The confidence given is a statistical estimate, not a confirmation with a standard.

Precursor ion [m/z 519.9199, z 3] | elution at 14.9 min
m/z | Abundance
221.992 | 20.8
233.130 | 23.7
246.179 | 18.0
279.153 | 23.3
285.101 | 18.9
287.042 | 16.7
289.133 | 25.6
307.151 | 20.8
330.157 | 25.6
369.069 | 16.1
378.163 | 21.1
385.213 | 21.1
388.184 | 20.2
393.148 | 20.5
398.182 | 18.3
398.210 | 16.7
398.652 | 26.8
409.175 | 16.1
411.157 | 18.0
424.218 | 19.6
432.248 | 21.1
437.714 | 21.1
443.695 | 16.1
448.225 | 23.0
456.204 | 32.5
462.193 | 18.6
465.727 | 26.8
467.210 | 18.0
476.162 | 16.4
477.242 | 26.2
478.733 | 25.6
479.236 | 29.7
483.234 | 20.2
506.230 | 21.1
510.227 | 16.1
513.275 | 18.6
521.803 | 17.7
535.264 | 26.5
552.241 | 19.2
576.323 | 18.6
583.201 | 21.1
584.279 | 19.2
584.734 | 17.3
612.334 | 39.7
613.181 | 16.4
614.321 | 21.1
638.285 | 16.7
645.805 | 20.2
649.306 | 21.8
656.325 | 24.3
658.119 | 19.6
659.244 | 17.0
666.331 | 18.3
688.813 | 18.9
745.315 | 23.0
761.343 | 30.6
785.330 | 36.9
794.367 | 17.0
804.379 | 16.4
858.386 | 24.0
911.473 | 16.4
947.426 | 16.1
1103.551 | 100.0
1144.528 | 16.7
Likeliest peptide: NYIHM(ox)NIHSADVK (prob. 90%)
Mods: oxidation on M5; Chemical formula: C67H104N20O21S; Precursor mass error: -1.7 ppm; Intensity explained: 14%; Cleavages seen: 5 of 12; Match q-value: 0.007; Measured neutral mass: 1556.738 Da; Order not shown by the fragments: N1-I3, H4-N6, H8-S9, A10-D11, V12-K13
Peak labels:
ion	m/z
y10-CH4SO	1103.55
y6	656.33
y7++	385.21
y4	432.25
y10++	584.28
y2	246.18

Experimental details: Digestion protease: trypsin. Analysis was carried out on timsTOF Pro.